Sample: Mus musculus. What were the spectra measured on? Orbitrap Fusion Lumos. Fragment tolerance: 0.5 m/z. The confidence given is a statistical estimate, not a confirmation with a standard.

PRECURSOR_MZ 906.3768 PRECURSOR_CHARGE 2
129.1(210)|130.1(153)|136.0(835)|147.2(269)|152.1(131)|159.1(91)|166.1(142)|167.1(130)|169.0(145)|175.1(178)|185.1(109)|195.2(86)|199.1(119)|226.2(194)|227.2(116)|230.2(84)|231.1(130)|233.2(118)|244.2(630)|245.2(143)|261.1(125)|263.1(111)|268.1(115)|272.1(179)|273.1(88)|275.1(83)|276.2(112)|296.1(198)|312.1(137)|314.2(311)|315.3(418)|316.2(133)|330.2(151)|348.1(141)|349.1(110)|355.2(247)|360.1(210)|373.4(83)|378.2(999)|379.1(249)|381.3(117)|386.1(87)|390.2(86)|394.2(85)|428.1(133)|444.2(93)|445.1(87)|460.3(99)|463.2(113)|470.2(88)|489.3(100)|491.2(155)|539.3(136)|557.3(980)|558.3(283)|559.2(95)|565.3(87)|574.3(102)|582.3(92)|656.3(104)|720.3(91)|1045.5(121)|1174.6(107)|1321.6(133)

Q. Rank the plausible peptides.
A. DDM[Oxidation]IFEDCGNVPSEPK
Assignment confidence: 99%

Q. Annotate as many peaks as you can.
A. b3+ at 378.2 | y5+ at 557.3 | y2+ at 244.2 | y5+ iso1 at 558.3 | y1+ at 147.2 | b3+ iso1 at 379.1 | y1-H2O+ at 129.1 | b3-H2O+ at 360.1 | y2-H2O+ at 226.2 | b4+ at 491.2 | y5-H2O+ at 539.3 | y12+ at 1321.6 | b2+ at 231.1 | y10+ at 1045.5 | a4+ at 463.2 | y11+ at 1174.6 | y6+ at 656.3 | y4+ at 460.3 | y3+ at 373.4

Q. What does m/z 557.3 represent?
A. That's y5+ at m/z 557.3, in other words the last 5 residues (PSEPK), charge 1+.

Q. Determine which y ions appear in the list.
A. y1, y2, y3, y4, y5, y6, y10, y11 and y12.